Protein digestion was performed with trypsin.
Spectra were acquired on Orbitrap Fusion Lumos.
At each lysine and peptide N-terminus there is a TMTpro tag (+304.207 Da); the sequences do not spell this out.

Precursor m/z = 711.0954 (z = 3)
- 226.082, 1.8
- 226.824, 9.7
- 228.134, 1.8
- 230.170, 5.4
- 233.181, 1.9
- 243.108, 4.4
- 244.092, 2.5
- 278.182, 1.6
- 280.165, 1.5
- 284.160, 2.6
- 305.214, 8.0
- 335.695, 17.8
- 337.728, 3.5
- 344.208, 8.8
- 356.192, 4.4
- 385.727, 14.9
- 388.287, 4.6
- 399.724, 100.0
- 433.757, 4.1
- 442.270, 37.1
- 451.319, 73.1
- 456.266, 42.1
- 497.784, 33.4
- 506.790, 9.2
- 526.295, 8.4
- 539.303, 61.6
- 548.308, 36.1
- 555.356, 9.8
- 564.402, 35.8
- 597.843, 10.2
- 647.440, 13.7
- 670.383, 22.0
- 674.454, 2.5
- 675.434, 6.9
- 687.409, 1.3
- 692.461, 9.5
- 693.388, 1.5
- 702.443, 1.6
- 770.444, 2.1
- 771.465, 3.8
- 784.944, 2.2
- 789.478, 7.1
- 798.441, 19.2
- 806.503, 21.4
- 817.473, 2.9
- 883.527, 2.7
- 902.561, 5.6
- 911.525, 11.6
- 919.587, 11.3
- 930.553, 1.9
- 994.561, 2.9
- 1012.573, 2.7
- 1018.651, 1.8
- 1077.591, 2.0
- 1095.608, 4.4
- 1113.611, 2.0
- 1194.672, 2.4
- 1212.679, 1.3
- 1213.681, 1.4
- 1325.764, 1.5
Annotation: {"228.134": "internal-LN", "243.108": "internal-NQ", "244.092": "internal-DQ", "278.182": "b2++", "305.214": "intact tag", "335.695": "b3++", "356.192": "internal-LNQ", "399.724": "b4++", "442.270": "b1", "451.319": "y1", "456.266": "b5++", "497.784": "b6-H2O++", "506.790": "b6++", "548.308": "b7-H2O++", "555.356": "b2", "564.402": "y2", "597.843": "b8-H2O++", "670.383": "b3", "674.454": "y3-H2O", "675.434": "y3-NH3", "692.461": "y3", "770.444": "a4", "789.478": "y4-NH3", "798.441": "b4", "806.503": "y4", "883.527": "a5", "902.561": "y5-NH3", "911.525": "b5", "919.587": "y5", "994.561": "b6-H2O", "1012.573": "b6", "1018.651": "y6", "1095.608": "b7-H2O", "1113.611": "b7", "1194.672": "b8-H2O", "1212.679": "b8", "1213.681": "b8 isotope", "1325.764": "b9"}
Peptide: HIDQITTVLNQLK
Assignment confidence: very high, 99%
Elemental formula: C83[13C]14H165N21[15N]4O27 | Calculated mass: 2130.2658 Da | Precursor error: -0.7 ppm | Explained intensity: 78% | Cleavages seen: 12 of 12 | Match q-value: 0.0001 | Order not shown by the fragments: none